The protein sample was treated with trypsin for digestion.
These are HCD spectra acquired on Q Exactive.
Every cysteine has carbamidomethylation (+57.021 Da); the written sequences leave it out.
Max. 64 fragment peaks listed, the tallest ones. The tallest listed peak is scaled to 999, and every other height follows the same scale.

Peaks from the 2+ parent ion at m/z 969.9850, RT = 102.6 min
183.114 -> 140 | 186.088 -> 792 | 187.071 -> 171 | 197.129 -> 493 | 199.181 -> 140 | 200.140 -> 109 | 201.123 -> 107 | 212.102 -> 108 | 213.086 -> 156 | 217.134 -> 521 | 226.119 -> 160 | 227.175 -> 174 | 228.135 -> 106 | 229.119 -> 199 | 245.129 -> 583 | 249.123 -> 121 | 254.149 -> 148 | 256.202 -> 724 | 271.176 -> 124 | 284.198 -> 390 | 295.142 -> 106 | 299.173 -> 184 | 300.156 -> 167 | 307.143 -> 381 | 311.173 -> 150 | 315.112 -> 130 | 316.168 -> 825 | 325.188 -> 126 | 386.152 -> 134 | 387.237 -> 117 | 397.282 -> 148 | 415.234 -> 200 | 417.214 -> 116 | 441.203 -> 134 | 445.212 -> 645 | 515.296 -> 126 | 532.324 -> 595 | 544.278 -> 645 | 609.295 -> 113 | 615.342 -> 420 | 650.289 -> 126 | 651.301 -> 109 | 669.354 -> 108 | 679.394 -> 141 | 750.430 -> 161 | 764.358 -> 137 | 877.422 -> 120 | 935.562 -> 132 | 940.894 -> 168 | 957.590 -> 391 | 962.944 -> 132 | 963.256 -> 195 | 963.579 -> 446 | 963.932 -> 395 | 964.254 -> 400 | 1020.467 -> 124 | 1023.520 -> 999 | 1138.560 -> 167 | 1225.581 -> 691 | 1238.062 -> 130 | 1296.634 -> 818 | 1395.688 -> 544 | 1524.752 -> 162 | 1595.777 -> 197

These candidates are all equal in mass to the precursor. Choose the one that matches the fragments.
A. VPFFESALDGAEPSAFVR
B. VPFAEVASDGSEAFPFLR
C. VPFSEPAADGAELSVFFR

B, i.e. VPFAEVASDGSEAFPFLR. The number of matched b and y ions is 2 for A, 13 for B and 2 for C.

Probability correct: 99%
Fragment assignments: 197.129: b_2+, 271.176: y_2-NH3+, 300.156: internal AEV, 316.168: internal PFA, 387.237: a_4+, 415.234: b_4+, 445.212: internal PFAE, 515.296: y_4-NH3+, 532.324: y_4+, 544.278: b_5+, 679.394: y_5+, 750.430: y_6+, 1023.520: y_9+, 1138.560: y_10+, 1225.581: y_11+, 1296.634: y_12+, 1395.688: y_13+, 1524.752: y_14+, 1595.777: y_15+